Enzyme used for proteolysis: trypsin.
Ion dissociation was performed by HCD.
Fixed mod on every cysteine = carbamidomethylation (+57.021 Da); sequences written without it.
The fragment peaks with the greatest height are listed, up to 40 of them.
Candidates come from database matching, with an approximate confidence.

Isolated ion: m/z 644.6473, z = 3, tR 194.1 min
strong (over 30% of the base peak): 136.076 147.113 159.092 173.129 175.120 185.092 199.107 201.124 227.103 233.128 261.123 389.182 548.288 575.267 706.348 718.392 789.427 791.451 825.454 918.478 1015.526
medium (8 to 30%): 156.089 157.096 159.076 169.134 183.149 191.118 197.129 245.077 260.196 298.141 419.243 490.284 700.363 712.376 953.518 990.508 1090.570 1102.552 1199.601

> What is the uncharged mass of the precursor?
That works out to 1930.920 Da: (m/z − 1.00728) × 3.

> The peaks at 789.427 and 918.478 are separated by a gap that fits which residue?
Taking the difference yields 129.051, in agreement with glutamate (E), residue mass 129.043.

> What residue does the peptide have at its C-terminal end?
R = arginine.

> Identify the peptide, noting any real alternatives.
SAPYQWPSPEAGIELMR
Confidence in the match: 99%
Close rivals: none in contention

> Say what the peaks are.
136.076 imm(Y), 159.076 b2, 159.092 imm(W), 175.120 y1, 298.141 PEA internal, 389.182 PYQ internal, 419.243 y3, 548.288 y4, 718.392 y6, 789.427 y7, 918.478 y8, 1015.526 y9, 1102.552 y10, 1199.601 y11

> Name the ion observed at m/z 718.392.
m/z 718.392 represents y6, namely the last 6 residues (GIELMR), charge 1+.